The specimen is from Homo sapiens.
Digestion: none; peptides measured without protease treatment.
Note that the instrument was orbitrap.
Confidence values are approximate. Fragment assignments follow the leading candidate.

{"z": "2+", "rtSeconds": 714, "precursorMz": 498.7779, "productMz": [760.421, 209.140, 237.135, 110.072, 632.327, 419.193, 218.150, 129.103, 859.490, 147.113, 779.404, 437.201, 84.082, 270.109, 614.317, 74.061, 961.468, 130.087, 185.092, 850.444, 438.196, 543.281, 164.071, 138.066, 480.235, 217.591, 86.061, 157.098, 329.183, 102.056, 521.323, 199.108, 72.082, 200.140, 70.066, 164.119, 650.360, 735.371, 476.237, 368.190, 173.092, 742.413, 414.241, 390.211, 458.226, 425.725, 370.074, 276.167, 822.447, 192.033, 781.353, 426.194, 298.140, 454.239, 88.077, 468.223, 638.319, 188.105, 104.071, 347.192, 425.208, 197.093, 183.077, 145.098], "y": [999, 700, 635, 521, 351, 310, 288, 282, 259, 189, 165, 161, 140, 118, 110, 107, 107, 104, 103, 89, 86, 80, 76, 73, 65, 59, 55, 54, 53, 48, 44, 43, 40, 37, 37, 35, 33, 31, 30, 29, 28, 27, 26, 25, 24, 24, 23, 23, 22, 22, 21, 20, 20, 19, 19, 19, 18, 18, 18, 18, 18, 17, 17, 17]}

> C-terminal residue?
K, that is, lysine.

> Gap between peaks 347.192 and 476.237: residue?
Gap: 129.045 | Match: glutamate (E) | Residue mass: 129.043

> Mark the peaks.
immonium V at 72.082, immonium K-NH3 at 84.082, immonium E at 102.056, immonium H at 110.072, y1-H2O at 129.103, y1-NH3 at 130.087, y1 at 147.113, int GV at 157.098, y2-H2O at 200.140, a2 at 209.140, y2 at 218.150, b2 at 237.135, y3-H2O at 329.183, y3 at 347.192, b7++ at 390.211, b8++ at 425.725, y4-H2O at 458.226, y4 at 476.237, b5 at 521.323, y6-H2O at 614.317, y6 at 632.327, b6 at 650.360, y7-H2O at 742.413, y7 at 760.421, b7 at 779.404, a8 at 822.447, b8 at 850.444, y8 at 859.490

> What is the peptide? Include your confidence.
{"HVKGVEEAK": 0.99}

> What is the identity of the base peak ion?
m/z 760.421 corresponds to y7, i.e. the last 7 residues (KGVEEAK), charge 1+.

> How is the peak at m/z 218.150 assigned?
The ion at m/z 218.150 is y2, corresponding to the last 2 residues (AK), charge 1+.